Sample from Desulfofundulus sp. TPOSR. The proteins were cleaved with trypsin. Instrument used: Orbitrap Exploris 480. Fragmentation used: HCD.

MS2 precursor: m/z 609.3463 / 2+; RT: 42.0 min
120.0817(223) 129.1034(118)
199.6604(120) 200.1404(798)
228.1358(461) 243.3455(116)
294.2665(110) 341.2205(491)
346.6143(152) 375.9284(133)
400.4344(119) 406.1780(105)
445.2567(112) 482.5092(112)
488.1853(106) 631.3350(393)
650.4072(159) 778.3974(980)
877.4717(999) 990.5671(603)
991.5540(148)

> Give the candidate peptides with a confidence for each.
NLLVFWQAAR
Confidence in the match: confident, 99%

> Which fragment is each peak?
120.08 = imm. F | 200.14 = a2 | 228.14 = b2 | 341.22 = b3 | 445.26 = y4 | 631.34 = y5 | 778.40 = y6 | 877.47 = y7 | 990.57 = y8

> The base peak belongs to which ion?
Peak at m/z 877.4717, assigned y7: the last 7 residues (VFWQAAR), charge 1+.